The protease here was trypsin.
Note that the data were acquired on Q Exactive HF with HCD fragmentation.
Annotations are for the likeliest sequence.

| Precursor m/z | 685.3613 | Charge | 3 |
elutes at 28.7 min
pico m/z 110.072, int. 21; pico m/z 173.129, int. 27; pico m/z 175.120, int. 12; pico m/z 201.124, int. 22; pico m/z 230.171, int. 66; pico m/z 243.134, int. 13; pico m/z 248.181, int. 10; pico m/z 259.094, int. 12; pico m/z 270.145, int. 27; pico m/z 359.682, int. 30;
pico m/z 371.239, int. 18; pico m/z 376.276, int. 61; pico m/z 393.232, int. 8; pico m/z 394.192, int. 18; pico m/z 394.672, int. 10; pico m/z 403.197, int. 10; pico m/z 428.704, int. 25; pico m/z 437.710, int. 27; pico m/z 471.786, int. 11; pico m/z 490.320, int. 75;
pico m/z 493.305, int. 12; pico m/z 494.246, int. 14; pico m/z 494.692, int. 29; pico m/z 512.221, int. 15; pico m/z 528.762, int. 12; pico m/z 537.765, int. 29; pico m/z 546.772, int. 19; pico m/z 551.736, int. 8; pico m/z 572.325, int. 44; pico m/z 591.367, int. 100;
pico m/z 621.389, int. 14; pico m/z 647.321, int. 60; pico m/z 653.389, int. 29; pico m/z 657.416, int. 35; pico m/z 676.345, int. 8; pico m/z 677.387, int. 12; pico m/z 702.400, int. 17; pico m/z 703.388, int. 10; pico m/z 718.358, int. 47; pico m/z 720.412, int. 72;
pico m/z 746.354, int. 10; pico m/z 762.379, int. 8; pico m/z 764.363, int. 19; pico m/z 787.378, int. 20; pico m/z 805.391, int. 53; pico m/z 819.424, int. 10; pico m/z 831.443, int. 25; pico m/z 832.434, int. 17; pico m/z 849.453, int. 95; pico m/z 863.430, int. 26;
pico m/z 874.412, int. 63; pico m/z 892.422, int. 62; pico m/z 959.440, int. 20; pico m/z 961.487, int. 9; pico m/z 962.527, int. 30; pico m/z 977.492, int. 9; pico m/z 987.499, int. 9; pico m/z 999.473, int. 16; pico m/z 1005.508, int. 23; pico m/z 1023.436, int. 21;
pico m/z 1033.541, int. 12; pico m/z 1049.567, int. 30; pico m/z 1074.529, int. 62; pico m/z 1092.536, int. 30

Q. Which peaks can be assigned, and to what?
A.
376.276 → y1
490.320 → y2
591.367 → y3
720.412 → y4
849.453 → y5
1049.567 → y7
647.321 → b5
718.358 → b6
805.391 → b7
892.422 → b8
1005.508 → b9
1092.536 → b10
702.400 → y4-H2O
703.388 → y4-NH3
831.443 → y5-H2O
832.434 → y5-NH3
787.378 → b7-H2O
874.412 → b8-H2O
987.499 → b9-H2O
1074.529 → b10-H2O
173.129 → int SL-CO
201.124 → int SL
243.134 → int IE
259.094 → int EE
230.171 → whole tag

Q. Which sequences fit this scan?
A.
#1 (+229.16)-ASSGDASSLSIEETNK(+229.16) | 0.99

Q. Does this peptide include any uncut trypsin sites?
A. None were missed.

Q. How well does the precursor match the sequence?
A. With a calculated m/z of 685.3600, the error comes to +1.9 ppm.